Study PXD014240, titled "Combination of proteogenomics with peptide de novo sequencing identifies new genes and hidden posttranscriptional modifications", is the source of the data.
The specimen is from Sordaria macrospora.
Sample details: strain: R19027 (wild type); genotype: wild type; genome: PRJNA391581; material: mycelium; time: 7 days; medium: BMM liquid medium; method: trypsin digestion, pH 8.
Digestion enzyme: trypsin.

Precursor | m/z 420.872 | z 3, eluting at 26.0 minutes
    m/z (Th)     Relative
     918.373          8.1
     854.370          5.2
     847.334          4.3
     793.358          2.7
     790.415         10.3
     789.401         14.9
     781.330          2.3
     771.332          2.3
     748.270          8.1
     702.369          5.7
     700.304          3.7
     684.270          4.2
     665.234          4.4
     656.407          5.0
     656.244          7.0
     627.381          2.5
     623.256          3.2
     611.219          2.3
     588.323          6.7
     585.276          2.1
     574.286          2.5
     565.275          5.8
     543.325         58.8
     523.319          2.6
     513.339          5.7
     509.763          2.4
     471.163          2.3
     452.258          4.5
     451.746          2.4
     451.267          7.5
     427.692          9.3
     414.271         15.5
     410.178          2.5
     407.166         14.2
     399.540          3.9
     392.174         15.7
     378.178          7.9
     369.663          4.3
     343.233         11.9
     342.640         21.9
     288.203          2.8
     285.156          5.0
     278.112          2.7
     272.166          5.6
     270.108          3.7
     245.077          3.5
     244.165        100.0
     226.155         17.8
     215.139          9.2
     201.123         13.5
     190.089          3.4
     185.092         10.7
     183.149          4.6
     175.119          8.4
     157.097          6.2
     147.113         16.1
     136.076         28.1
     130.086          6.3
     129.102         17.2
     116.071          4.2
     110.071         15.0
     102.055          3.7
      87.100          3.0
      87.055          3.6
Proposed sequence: M(+15.99)DAHYNVAVPK
Chance of being right: 0.99
Modifications: oxidation on M1
Molecular formula: C55H85N15O17S
Bond coverage: 7 of 10
Protein match: Uncharacterized protein (SMACR_05340, A0A8S8ZSR6)
Location: 161-171
Interpreted peaks:
immonium N	87.06
immonium H	110.07
y1-H2O	129.10
y1-NH3	130.09
immonium Y	136.08
y1	147.11
y2-H2O	226.16
y2	244.17
b3-CH4SO	270.11
internal NVA	285.16
y3	343.23
parent-CH4SO 3+	399.54
b4-CH4SO	407.17
y4	414.27
b4	471.16
y5	513.34
y6	627.38
b6-CH4SO	684.27
b6	748.27
b7	847.33
b8	918.37
Likely interfering peptide: IEDLSNHYIR [z=3] - y1 175.12, y2 288.20, y3 451.27, y4 588.32, y5 702.37, y6 789.40